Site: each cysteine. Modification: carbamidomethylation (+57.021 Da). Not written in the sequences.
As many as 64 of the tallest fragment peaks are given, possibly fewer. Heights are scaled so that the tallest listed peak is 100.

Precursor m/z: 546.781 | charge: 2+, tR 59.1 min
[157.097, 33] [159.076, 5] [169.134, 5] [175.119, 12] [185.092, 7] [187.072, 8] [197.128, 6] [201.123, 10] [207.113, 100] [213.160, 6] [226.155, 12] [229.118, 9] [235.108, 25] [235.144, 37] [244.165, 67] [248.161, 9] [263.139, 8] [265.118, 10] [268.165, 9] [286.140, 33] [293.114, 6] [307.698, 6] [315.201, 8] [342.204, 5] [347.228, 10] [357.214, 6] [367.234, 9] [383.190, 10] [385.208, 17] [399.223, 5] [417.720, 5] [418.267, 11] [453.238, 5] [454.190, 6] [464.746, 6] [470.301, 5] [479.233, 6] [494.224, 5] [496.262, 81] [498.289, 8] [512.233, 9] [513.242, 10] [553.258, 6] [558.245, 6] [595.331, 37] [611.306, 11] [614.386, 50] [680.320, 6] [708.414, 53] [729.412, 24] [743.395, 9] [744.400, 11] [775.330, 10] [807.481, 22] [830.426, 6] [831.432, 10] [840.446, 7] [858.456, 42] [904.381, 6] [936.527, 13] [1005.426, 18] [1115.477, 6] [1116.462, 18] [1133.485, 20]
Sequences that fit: {"AYEDPVAVTK": "high"}
Mods: none
Chemical formula: C49H77N11O17
Bond coverage: 6 of 9
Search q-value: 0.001
Source protein: Large ribosomal subunit protein uL10 (rplJ, O67760)
Residues: 103-112
Species: Aquifex aeolicus
Measured neutral mass: 1091.547 Da
Specificity: one end was not made by the enzyme
Assignments: y2 (248.161), y3 (347.228), y4 (418.267), y6 (614.386), y6(2+) (307.698), y7 (729.412), y8 (858.456), b2 (235.108), y8-H2O (840.446), a2 (207.113), internal-PVA (268.165), internal-PVAV (367.234), internal-DPVA (383.190)

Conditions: Source organism: Aquifex aeolicus. Conditions of this sample: strain: VF5; material: cells; medium: SME mineral medium with thiosulfate under H2/CO2; time: late exponential phase; extract: total protein extract (5% SDS), S-Trap digestion. Digest: trypsin. The spectra come from Q Exactive, and fragmentation was by HCD.